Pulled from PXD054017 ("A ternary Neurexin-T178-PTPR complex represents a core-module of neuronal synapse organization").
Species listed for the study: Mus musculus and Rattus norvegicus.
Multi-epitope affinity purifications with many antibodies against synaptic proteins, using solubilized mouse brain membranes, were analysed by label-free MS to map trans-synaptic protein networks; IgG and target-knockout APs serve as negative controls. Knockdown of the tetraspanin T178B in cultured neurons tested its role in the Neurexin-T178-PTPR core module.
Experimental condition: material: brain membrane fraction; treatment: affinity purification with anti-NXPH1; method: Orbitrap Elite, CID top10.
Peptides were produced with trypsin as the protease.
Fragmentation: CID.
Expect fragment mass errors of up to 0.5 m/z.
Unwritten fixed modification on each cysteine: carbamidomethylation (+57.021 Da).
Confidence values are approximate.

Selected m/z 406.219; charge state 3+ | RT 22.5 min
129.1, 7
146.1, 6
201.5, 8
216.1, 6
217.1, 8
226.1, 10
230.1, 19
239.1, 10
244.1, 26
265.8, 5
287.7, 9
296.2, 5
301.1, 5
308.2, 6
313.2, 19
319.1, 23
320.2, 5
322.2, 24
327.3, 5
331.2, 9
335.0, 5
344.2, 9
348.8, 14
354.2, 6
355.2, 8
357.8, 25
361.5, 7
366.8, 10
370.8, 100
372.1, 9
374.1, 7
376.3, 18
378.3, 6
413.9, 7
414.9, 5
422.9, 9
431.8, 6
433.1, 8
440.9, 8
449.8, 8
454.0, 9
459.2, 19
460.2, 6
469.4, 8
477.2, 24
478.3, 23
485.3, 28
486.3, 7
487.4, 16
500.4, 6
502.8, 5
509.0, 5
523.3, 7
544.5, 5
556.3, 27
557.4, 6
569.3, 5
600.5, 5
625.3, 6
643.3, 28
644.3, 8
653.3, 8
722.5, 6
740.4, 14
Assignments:
370.8 → y(7)++
643.3 → y(6)
485.3 → y(4)
556.3 → y(5)
244.1 → y(2)
322.2 → y(6)++ or b(7)-H2O++
477.2 → b(5)
319.1 → b(3)-H2O
459.2 → b(5)-H2O
487.4 → b(10)++
740.4 → y(7)
366.8 → b(8)++
239.1 → b(5)++
226.1 → y(2)-H2O
331.2 → b(7)++
287.7 → b(6)++
372.1 → y(3)
355.2 → y(3)-NH3
440.9 → y(9)++
644.3 → y(6) isotope
486.3 → y(4) isotope
129.1 → y(1)-H2O
625.3 → y(6)-H2O
354.2 → y(3)-H2O
557.4 → y(5) isotope
Top candidate: QAHT[Dehydrated]GPSALQPK [80%]